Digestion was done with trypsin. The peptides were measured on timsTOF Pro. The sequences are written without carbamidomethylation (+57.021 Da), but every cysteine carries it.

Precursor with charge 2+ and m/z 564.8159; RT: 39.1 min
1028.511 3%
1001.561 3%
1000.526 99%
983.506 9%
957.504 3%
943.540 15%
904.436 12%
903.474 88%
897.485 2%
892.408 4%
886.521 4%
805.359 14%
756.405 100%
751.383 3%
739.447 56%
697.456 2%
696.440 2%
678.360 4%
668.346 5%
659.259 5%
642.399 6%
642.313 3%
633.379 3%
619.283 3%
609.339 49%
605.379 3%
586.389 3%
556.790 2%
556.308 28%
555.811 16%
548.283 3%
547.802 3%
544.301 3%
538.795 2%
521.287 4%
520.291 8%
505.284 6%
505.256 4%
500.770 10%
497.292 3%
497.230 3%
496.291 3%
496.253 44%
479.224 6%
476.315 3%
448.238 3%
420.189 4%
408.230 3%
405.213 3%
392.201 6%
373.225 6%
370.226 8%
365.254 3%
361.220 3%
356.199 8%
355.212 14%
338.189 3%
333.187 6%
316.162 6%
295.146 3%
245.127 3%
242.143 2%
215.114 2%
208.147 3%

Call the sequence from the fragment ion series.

Precursor: m/z 564.8159; charge: 2+; neutral mass: 1127.617 Da.

y ladder as read from the C-terminus, with water plus a proton (19.018) as the base:
y 333.187: +314.169 = possibly K + W (order not shown)
y 496.253: +163.066 = Y
y 609.339: +113.086 = L/I
y 756.405: +147.066 = F
y 903.474: +147.069 = F
y 1000.526: +97.052 = P
Delta mass, final y ion to intact peptide (MH+): 128.10 = K

b ladder (N-terminus first), start = proton (1.007):
b 373.225: +372.218 = an unread stretch
b 520.291: +147.066 = F
b 633.379: +113.088 = L/I
b 897.485: +264.106 = possibly T + Y (order not shown)
What remains between the final b ion and the whole peptide (MH+, less water)? 213.13 = possibly G + R, or N + V (order not shown)

b 897.485 plus y 333.187 differs from the neutral mass plus two protons by 101.04 = T

Combined: KPFFLYT[gap 213.13]. These steps give only the mass of each gap. I and L are not distinguished.

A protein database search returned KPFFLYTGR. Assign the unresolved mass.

GR weighs 213.123, for the gap of 213.13.
Peptide mass: 1127.613 Da (calculated).

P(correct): 99%
Annotation:
mz,ion
208.147,b(2)-H2O
215.114,y(2)-NH3
245.127,internal-PF
295.146,internal-FF
316.162,y(3)-NH3
333.187,y(3)
355.212,b(3)-H2O
356.199,b(3)-NH3
373.225,b(3)
408.230,internal-FFL
479.224,y(4)-NH3
496.253,y(4)
500.770,y(8)²⁺
505.284,internal-PFFL
520.291,b(4)
555.811,parent-H2O²⁺
556.308,parent-NH3²⁺
605.379,a(5)
609.339,y(5)
633.379,b(5)
668.346,internal-PFFLY
756.405,y(6)
897.485,b(7)
903.474,y(7)
983.506,y(8)-NH3
1000.526,y(8)